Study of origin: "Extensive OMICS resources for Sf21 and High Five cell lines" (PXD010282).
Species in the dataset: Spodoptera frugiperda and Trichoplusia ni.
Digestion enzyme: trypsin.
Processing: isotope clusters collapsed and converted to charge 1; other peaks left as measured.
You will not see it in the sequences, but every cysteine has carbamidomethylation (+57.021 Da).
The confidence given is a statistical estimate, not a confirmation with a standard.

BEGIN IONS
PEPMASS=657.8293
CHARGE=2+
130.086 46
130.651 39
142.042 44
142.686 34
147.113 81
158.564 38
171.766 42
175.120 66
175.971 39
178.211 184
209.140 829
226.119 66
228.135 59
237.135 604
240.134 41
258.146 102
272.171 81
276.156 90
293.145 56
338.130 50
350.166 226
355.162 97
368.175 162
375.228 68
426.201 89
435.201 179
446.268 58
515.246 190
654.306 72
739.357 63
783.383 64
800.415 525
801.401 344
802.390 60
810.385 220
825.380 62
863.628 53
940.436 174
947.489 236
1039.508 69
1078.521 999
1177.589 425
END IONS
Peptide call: HVMFPQEAVEK
Certainty: 0.99
Modifications: none
Theoretical neutral mass: 1313.6438 Da
Cleavages seen: 8 of 10
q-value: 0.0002
Protein: Uncharacterized protein LOC113494126 isoform X1 (LOC113494126, A0A7E5VIJ3)
Observed mass: 1313.644 Da
Residues whose order the peaks leave open: P5-E7
Marked peaks: 1078.521 (y9), 209.140 (a2), 237.135 (b2), 800.415 (y7), 1177.589 (y10), 947.489 (y8), 350.166 (b3-H2O), 515.246 (b4), 435.201 (b7²⁺), 940.436 (b8), 368.175 (b3), 258.146 (y2-H2O), 355.162 (internal PQE), 276.156 (y2), 426.201 (b7-H2O²⁺), 147.113 (y1), 654.306 (internal PQEAVE), 1039.508 (b9), 375.228 (y3), 226.119 (internal PQ), 783.383 (y7-NH3), 446.268 (y4), 130.086 (y1-NH3)